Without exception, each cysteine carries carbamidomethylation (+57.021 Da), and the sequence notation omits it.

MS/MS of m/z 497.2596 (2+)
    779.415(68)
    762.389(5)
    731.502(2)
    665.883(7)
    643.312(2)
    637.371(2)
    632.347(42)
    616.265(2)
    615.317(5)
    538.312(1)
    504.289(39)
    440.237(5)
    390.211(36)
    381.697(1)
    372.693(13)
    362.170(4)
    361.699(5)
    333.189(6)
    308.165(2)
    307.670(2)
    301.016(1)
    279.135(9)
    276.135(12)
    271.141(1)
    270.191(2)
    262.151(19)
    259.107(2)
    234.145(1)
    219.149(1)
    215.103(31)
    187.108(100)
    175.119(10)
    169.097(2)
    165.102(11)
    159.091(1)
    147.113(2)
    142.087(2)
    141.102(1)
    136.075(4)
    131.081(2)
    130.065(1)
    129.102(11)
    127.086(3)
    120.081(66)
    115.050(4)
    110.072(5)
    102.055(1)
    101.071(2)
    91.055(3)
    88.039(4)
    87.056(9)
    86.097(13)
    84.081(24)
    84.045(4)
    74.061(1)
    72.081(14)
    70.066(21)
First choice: DVFQK[GG]SR
Posterior probability: 99%
Also possible: none close
Modified residues: a diglycine remnant of ubiquitin on K5; Theoretical neutral mass: 992.5039 Da; Precursor error: +0.7 ppm; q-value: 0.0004; Precursor neutral mass: 992.505 Da
Fragment annotation:
  72.081 Imm-V
  84.045 Imm-Q-NH3
  88.039 a1+
  101.071 Imm-Q
  120.081 Imm-F
  175.119 y1+
  187.108 a2+
  215.103 b2+
  262.151 y2+
  276.135 internal-FQ
  307.670 y4-H2O++
  308.165 y4-NH3++
  362.170 b3+
  381.697 y5-NH3++
  390.211 y5++
  504.289 y3+
  615.317 y4-NH3+
  632.347 y4+
  762.389 y5-NH3+
  779.415 y5+

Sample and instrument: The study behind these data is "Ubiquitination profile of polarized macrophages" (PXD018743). The analysed material came from Mus musculus. Sample details: material: macrophages; treatment: interleukin-4; extract: K-ε-GG ubiquitin remnant peptide enrichment. Peptides were generated by digestion with trypsin. Mass spectrometer Q Exactive, fragmentation HCD.